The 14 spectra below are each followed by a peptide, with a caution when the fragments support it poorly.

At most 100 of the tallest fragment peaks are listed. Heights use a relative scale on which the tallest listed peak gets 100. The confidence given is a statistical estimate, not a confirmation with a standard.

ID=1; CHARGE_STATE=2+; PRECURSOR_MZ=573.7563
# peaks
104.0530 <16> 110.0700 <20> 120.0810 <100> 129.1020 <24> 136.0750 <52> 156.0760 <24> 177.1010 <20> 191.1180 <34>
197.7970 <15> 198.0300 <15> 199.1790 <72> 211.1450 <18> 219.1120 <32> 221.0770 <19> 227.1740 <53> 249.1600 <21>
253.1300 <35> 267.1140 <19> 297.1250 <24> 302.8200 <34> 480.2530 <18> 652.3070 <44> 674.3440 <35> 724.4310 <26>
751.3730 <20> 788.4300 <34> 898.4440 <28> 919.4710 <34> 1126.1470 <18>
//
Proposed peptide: VC[Methylthio]FVGDGFTR [good]
PTMs: methylthio (MMTS) blocking on C2 | Theoretical neutral mass: 1145.4998 Da | Intensity explained: 25% | Bond coverage: 4 of 9 | Protein: Ribosome biogenesis protein NSA2 homolog (NSA2, O95478) | Taxon: Homo sapiens
Explained peaks: 120.08 [Imm-F]; 221.08 [a2]; 480.25 [y4]; 652.31 [y6]; 751.37 [y7]; 898.44 [y8]

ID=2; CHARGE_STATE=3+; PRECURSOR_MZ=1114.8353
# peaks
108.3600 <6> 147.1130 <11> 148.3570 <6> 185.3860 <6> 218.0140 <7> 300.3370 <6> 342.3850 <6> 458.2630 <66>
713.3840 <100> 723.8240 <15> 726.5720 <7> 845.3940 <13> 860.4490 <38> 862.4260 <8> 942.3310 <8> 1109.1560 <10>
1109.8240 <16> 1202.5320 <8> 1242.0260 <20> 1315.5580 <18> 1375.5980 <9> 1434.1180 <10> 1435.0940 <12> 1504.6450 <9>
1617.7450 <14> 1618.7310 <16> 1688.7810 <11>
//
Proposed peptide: IGFPETTEEELEEIASENSDC[Methylthio]IFPSAPDVK [tentative]
Explained peaks: 147.11 [y1]; 458.26 [y4]; 713.38 [y7]; 860.45 [y8]; 1109.16 [precursor-NH3 3+]; 1504.65 [b13]; 1617.75 [b14]; 1688.78 [b15]

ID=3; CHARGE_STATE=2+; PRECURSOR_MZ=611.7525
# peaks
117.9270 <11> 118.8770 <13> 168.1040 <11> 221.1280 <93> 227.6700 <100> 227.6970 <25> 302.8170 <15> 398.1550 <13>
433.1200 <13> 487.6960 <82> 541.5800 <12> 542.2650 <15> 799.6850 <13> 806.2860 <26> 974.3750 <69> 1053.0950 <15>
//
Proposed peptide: TFPAC[Methylthio]DGSHNK [good]
PTMs: methylthio (MMTS) blocking on C5 | Theoretical neutral mass: 1221.4907 Da | Intensity explained: 56% | Bond coverage: 3 of 10 | Protein: CDGSH iron-sulfur domain-containing protein 2 (CISD2, Q8N5K1) | Taxon: Homo sapiens
Explained peaks: 221.13 [a2]; 433.12 [PAC[Methylthio]D internal]; 487.70 [y9 2+]; 542.27 [y5]; 806.29 [y7]; 974.38 [y9]

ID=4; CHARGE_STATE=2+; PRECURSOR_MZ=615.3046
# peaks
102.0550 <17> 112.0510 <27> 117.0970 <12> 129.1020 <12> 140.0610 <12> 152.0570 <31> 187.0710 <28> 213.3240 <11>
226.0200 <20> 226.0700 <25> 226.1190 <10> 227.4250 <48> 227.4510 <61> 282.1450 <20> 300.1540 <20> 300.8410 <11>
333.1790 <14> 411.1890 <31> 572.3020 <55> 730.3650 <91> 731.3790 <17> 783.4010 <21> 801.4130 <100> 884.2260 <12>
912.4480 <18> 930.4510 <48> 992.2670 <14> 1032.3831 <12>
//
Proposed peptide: EGLEAGTPAAGEK [firm]
PTMs: none | Theoretical neutral mass: 1228.5935 Da | Intensity explained: 60% | Bond coverage: 6 of 12 | Protein: Mediator of RNA polymerase II transcription subunit 24 (MED24, O75448) | Taxon: Homo sapiens
Explained peaks: 102.06 [a1]; 129.10 [y1-H2O]; 187.07 [b2]; 282.15 [b3-H2O]; 300.15 [b3]; 333.18 [y3]; 411.19 [b4-H2O]; 572.30 [y6]; 730.37 [y8]; 783.40 [y9-H2O]; 801.41 [y9]; 912.45 [y10-H2O]; 930.45 [y10]

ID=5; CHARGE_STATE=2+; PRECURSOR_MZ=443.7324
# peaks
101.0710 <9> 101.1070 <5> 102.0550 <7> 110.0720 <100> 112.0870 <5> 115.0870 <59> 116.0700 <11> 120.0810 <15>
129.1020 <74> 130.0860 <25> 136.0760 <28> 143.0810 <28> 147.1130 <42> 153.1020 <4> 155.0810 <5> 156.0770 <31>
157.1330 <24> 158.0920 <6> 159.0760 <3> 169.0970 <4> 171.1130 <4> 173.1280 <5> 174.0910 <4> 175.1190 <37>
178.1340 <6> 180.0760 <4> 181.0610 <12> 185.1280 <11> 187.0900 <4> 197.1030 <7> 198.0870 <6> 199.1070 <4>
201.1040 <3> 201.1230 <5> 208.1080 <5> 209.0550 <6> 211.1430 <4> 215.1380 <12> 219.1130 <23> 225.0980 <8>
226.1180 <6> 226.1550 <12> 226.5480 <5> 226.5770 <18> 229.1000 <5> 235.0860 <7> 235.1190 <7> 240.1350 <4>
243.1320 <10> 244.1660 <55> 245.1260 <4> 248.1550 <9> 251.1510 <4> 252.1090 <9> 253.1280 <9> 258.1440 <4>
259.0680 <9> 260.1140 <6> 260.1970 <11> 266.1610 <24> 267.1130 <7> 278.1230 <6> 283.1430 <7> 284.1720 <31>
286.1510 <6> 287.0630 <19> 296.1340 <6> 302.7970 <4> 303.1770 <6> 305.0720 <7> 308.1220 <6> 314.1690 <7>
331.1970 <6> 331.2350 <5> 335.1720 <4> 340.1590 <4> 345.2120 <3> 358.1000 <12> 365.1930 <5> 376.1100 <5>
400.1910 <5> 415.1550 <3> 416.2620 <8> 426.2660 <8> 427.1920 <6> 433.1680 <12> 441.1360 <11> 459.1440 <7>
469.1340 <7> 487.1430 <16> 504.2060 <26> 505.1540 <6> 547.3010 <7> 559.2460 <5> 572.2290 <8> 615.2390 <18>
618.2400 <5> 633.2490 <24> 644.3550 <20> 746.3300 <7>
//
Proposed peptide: QNPMIQR [good]
PTMs: none | Theoretical neutral mass: 885.4491 Da | Intensity explained: 10% | Bond coverage: 5 of 6 | Protein: DNA-directed RNA polymerase III subunit RPC6 (POLR3F, Q9H1D9) | Taxon: Homo sapiens
Explained peaks: 101.07 [a1]; 112.09 [Imm-R-NH3]; 158.09 [y1-NH3]; 175.12 [y1]; 225.10 [b2-H2O]; 286.15 [y2-NH3]; 303.18 [y2]; 314.17 [y5-NH3 2+]; 340.16 [b3]; 416.26 [y3]; 547.30 [y4]; 644.36 [y5]

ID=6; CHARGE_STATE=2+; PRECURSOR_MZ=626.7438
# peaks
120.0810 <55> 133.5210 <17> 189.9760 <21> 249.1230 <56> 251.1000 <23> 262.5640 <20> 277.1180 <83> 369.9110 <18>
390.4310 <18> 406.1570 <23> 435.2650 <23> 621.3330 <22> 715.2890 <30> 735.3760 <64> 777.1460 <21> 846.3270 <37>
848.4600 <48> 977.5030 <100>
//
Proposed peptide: GADYMDC[Methylthio]LYR [tentative]
Explained peaks: 715.29 [y5]; 846.33 [y6]

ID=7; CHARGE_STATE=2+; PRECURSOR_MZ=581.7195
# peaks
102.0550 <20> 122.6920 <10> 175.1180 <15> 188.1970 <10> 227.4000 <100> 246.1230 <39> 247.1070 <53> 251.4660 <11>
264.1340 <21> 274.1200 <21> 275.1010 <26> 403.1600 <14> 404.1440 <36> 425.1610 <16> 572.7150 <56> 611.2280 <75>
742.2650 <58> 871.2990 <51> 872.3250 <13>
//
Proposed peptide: QYEMGEC[Methylthio]TR [firm]
PTMs: methylthio (MMTS) blocking on C7 | Theoretical neutral mass: 1161.4253 Da | Intensity explained: 63% | Bond coverage: 5 of 8
Explained peaks: 102.06 [Imm-E]; 175.12 [y1]; 264.13 [a2]; 274.12 [b2-H2O]; 275.10 [b2-NH3]; 403.16 [b3-H2O]; 404.14 [b3-NH3]; 425.16 [y3]; 572.72 [precursor-H2O 2+]; 611.23 [y5]; 742.27 [y6]; 871.30 [y7]

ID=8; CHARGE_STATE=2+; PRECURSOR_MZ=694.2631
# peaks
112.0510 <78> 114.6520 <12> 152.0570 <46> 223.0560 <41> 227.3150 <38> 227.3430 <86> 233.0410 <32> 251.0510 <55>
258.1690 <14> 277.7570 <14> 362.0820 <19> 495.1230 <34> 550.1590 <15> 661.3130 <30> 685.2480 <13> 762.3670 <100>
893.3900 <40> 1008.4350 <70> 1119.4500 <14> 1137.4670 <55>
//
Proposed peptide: C[Methylthio]TEDMTEDELR [firm]
PTMs: methylthio (MMTS) blocking on C1 | Theoretical neutral mass: 1386.5102 Da | Intensity explained: 62% | Bond coverage: 5 of 10 | Protein: TAR DNA-binding protein 43 (TARDBP, Q13148) | Taxon: Homo sapiens
Explained peaks: 223.06 [a2]; 233.04 [b2-H2O]; 251.05 [b2]; 362.08 [b3-H2O]; 495.12 [b4]; 661.31 [y5]; 685.25 [precursor-H2O 2+]; 762.37 [y6]; 893.39 [y7]; 1008.44 [y8]; 1119.45 [y9-H2O]; 1137.47 [y9]

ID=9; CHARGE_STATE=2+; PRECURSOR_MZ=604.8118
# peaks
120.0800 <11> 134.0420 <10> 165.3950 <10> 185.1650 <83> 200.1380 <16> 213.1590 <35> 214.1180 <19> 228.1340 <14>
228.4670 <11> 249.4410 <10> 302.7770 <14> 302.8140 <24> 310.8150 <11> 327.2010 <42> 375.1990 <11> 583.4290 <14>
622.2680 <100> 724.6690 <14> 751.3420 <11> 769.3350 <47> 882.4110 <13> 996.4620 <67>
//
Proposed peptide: IVNLFPQC[Methylthio]TK [good]
PTMs: methylthio (MMTS) blocking on C8 | Theoretical neutral mass: 1207.6093 Da | Intensity explained: 78% | Bond coverage: 4 of 9 | Protein: Secernin-3 (SCRN3, Q0VDG4) | Taxon: Homo sapiens
Explained peaks: 120.08 [Imm-F]; 185.17 [a2]; 200.14 [NL-CO internal]; 213.16 [b2]; 214.12 [VN internal]; 228.13 [NL internal]; 327.20 [b3]; 375.20 [NLF internal]; 622.27 [y5]; 769.34 [y6]; 882.41 [y7]; 996.46 [y8]

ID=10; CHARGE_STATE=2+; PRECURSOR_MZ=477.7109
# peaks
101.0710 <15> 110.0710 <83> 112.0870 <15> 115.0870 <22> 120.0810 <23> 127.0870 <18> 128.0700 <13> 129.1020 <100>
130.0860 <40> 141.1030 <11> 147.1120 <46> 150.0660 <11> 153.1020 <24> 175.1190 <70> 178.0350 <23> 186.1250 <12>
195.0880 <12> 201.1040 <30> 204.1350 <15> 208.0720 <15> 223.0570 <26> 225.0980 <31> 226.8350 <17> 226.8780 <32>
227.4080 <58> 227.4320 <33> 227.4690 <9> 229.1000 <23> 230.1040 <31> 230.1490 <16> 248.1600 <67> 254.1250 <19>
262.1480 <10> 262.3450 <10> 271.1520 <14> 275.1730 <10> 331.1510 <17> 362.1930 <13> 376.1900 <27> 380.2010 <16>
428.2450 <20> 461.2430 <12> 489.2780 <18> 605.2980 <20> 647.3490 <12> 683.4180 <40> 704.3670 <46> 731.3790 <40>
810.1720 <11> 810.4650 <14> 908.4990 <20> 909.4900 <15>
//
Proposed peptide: C[Methylthio]TGSAINSR [firm]
PTMs: methylthio (MMTS) blocking on C1 | Theoretical neutral mass: 953.4059 Da | Intensity explained: 17% | Bond coverage: 6 of 8 | Protein: Protein kinase C theta type (PRKCQ, Q04759) | Taxon: Homo sapiens
Explained peaks: 112.09 [Imm-R-NH3]; 175.12 [y1]; 223.06 [a2]; 262.15 [y2]; 376.19 [y3]; 489.28 [y4]; 647.35 [y6]; 704.37 [y7]

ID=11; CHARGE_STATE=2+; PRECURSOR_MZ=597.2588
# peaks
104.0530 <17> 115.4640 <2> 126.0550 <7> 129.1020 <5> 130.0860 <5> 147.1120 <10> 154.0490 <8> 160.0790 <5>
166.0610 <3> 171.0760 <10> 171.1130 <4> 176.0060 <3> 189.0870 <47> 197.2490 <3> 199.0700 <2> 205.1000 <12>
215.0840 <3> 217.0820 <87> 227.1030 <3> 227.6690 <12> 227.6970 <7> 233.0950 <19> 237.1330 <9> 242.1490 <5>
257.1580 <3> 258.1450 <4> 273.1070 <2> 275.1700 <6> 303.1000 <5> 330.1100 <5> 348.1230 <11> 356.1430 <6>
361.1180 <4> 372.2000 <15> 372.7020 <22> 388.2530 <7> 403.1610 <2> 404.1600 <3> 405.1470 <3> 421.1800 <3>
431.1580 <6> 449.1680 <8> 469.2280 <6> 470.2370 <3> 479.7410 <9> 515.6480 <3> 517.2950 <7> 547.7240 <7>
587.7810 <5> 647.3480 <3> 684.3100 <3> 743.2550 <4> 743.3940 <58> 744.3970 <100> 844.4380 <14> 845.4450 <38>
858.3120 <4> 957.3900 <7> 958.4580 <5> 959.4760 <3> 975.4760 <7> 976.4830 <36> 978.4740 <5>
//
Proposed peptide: VHVDC[Methylthio]MTSQK [good]
PTMs: methylthio (MMTS) blocking on C5 | Theoretical neutral mass: 1192.5039 Da | Intensity explained: 10% | Bond coverage: 5 of 9 | Protein: Multifunctional protein CAD (CAD, P27708) | Taxon: Homo sapiens
Explained peaks: 104.05 [Imm-M]; 129.10 [y1-H2O]; 130.09 [y1-NH3]; 147.11 [y1]; 237.13 [b2]; 257.16 [y2-H2O]; 258.15 [y2-NH3]; 275.17 [y2]; 547.72 [y9 2+]; 858.31 [y7]; 957.39 [y8]

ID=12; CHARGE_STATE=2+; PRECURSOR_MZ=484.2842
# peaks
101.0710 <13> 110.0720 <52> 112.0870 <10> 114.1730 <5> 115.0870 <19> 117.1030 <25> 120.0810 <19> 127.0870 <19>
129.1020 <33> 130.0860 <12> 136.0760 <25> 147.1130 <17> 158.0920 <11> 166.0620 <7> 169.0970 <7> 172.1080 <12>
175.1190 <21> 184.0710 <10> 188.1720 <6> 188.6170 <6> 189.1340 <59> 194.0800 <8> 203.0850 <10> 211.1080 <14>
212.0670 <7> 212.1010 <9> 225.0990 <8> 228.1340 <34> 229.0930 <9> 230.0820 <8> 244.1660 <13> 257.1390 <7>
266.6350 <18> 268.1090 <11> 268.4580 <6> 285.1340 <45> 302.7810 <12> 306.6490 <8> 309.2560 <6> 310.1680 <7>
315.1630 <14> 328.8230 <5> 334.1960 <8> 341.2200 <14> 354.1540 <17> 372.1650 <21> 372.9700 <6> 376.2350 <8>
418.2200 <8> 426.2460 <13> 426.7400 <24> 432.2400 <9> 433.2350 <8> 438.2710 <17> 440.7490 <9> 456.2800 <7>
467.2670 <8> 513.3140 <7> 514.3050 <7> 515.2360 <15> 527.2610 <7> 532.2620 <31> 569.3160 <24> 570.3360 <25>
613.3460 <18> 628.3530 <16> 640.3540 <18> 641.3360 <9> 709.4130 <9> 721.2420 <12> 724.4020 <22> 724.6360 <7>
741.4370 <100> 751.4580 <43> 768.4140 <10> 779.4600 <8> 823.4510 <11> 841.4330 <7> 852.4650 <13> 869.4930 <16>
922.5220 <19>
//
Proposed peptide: KALFTYPK [good]
PTMs: none | Theoretical neutral mass: 966.5539 Da | Intensity explained: 12% | Bond coverage: 3 of 7 | Protein: Anaphase-promoting complex subunit 16 (ANAPC16, Q96DE5) | Taxon: Homo sapiens
Explained peaks: 120.08 [Imm-F]; 129.10 [y1-H2O]; 130.09 [y1-NH3]; 136.08 [Imm-Y]; 147.11 [y1]; 244.17 [y2]; 724.40 [b6]; 768.41 [y6]

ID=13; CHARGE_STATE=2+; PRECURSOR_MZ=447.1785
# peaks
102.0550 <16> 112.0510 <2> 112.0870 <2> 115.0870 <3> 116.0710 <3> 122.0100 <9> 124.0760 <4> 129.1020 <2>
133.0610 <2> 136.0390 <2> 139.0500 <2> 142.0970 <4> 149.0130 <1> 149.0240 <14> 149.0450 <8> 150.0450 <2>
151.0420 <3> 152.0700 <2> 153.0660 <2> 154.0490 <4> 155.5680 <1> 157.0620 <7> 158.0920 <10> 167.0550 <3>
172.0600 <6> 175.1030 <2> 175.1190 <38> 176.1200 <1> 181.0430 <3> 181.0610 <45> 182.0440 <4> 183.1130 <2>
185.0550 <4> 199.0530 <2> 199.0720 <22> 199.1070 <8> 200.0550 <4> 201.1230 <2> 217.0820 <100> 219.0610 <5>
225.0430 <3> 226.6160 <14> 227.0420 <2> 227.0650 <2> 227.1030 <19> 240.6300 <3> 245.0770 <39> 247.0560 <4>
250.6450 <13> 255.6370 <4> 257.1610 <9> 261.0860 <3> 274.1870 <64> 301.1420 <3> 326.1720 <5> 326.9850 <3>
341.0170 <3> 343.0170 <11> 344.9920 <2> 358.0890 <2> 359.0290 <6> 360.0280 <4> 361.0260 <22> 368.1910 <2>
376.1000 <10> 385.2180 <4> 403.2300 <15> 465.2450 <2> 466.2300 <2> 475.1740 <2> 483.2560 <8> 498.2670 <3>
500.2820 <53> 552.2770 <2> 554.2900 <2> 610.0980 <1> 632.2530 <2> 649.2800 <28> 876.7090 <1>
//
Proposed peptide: DEC[Methylthio]PEVR [firm]
PTMs: methylthio (MMTS) blocking on C3 | Theoretical neutral mass: 892.3419 Da | Intensity explained: 62% | Bond coverage: 5 of 6 | Protein: Serine/threonine-protein phosphatase 2A 65 kDa regulatory subunit A alpha isoform (PPP2R1A, P30153) | Taxon: Homo sapiens
Explained peaks: 102.06 [Imm-E]; 112.09 [Imm-R-NH3]; 158.09 [y1-NH3]; 175.12 [y1]; 176.12 [y1 isotope]; 199.11 [PE-CO internal]; 217.08 [a2]; 219.06 [C[Methylthio]P-CO internal]; 227.07 [b2-H2O]; 227.10 [PE internal]; 245.08 [b2]; 247.06 [C[Methylthio]P internal]; 250.65 [y4 2+]; 257.16 [y2-NH3]; 274.19 [y2]; 326.17 [PEV internal]; 358.09 [EC[Methylthio]P-H2O internal]; 376.10 [EC[Methylthio]P internal]; 385.22 [y3-H2O]; 403.23 [y3]; 483.26 [y4-NH3]; 500.28 [y4]; 632.25 [y5-NH3]; 649.28 [y5]

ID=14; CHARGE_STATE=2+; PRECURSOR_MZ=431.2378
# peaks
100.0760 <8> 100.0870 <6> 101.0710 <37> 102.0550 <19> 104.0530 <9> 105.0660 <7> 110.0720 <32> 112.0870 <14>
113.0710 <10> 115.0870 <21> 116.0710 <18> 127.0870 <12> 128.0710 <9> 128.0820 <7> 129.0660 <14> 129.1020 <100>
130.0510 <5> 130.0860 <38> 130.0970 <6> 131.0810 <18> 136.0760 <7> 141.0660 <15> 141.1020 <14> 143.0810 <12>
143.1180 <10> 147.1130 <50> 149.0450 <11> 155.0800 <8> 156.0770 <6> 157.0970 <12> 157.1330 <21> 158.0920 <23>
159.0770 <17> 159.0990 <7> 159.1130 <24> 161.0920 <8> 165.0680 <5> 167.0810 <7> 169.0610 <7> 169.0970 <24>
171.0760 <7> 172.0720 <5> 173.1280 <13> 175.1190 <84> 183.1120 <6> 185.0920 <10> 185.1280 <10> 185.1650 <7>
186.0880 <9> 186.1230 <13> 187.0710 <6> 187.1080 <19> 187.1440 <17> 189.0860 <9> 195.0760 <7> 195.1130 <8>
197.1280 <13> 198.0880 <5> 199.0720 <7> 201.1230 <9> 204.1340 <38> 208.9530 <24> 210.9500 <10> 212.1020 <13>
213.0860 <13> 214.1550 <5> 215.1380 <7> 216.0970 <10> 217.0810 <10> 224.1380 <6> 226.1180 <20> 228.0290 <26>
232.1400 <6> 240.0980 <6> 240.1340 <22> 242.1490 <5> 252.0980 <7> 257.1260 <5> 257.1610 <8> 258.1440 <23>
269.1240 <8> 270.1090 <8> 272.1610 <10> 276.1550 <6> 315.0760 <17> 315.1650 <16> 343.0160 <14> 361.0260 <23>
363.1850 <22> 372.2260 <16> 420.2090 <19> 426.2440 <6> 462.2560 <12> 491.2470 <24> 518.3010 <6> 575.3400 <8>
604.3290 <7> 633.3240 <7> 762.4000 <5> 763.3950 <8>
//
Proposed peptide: VSAIASEGK [firm]
PTMs: none | Theoretical neutral mass: 860.4603 Da | Intensity explained: 31% | Bond coverage: 7 of 8 | Protein: Negative elongation factor B (NELFB, Q8WX92) | Taxon: Homo sapiens
Explained peaks: 102.06 [Imm-E]; 129.10 [y1-H2O]; 130.09 [y1-NH3]; 147.11 [y1]; 159.11 [a2]; 169.10 [b2-H2O]; 186.12 [y2-H2O]; 187.11 [b2]; 204.13 [y2]; 240.13 [b3-H2O]; 258.14 [b3]; 272.16 [SAI internal]; 315.17 [y3-H2O]; 420.21 [y4]; 491.25 [y5]; 604.33 [y6]; 762.40 [y8]

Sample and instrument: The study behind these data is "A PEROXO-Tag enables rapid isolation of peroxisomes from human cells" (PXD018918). Species of origin: Homo sapiens. Sample details: strain: HEK293T; material: whole-cell lysate; extract: none (whole-cell digest); pool: Control-PEROXO and HA-PEROXO cells combined, high pH fractionated. Proteins were subjected to digestion with trypsin. Instrument | Q Exactive HF-X.